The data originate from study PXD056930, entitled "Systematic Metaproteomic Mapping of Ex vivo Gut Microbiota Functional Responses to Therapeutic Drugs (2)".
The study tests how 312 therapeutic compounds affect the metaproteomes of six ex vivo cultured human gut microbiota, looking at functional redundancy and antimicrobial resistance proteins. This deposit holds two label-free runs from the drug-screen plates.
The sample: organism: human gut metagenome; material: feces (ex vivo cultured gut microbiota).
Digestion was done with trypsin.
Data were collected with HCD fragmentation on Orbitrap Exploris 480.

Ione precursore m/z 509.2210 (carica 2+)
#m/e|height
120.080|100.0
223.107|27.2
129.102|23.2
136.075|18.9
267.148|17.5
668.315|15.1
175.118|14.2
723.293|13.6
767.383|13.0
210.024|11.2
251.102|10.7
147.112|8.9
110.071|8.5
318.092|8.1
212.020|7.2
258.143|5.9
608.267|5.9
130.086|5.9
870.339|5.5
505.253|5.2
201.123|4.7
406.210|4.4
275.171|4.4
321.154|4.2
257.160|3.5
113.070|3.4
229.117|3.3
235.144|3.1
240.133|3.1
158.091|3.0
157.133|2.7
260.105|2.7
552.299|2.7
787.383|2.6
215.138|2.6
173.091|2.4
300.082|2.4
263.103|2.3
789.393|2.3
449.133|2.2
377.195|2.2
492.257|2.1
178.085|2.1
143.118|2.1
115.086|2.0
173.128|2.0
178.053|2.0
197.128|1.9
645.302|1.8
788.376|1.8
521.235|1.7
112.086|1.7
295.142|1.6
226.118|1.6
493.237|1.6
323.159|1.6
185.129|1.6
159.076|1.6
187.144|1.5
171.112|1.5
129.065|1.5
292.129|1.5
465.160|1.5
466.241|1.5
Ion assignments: 120.080 is Imm-F, 129.102 is y1-H2O, 130.086 is y1-NH3, 147.112 is y1, 257.160 is y2-H2O, 258.143 is y2-NH3, 267.148 is a2, 275.171 is y2, 295.142 is b2, 300.082 is DSD-H2O internal, 318.092 is DSD internal, 406.210 is y3, 449.133 is DSDM internal, 465.160 is FDSD internal, 521.235 is y4, 608.267 is y5, 723.293 is y6
Candidates, best first:
1) FFDSDMQK (prob. 0.99)
Modifications: none; Formula: C45H64N10O15S; Explained intensity: 49%; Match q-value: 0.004; Observed mass: 1016.427 Da